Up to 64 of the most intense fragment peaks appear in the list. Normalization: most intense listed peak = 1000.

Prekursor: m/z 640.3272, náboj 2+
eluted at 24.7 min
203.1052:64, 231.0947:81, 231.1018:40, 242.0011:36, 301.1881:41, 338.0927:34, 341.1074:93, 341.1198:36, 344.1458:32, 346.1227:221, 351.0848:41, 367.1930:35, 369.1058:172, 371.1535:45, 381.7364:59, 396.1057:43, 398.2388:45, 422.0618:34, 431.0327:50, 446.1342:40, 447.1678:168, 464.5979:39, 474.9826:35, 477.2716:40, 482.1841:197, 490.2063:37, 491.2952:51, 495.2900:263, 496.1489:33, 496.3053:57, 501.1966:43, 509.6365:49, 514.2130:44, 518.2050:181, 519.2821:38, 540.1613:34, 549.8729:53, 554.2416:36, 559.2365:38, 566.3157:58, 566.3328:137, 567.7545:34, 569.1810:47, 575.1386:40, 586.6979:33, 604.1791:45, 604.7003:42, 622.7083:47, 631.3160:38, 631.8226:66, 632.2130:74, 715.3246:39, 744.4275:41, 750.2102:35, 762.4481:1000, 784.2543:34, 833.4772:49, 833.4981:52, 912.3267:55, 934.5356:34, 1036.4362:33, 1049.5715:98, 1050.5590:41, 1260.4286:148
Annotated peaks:
* 762.4481 = y8
* 495.2900 = y5
* 346.1227 = b3
* 518.2050 = b5
* 447.1678 = b4
* 566.3328 = y6
* 1049.5715 = y11
* 231.0947 = b2
* 631.8226 = p-NH3²⁺
* 203.1052 = a2
* 381.7364 = y8²⁺
* 833.4981 = y9
* 398.2388 = y4
* 301.1881 = y3
* 631.3160 = p-H2O²⁺
* 934.5356 = y10
Plausible peptides: {"TEDTAPVAPPGPK": "99%"}
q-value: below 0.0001
Measured neutral mass: 1278.640 Da

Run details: The sample was prepared from Bos taurus. Conditions of this sample: strain: Holstein (donor dams); material: pooled embryos; setting: developed in vivo; time: 8-12 cell stage. The proteins underwent trypsin digestion. Recorded on timsTOF Pro.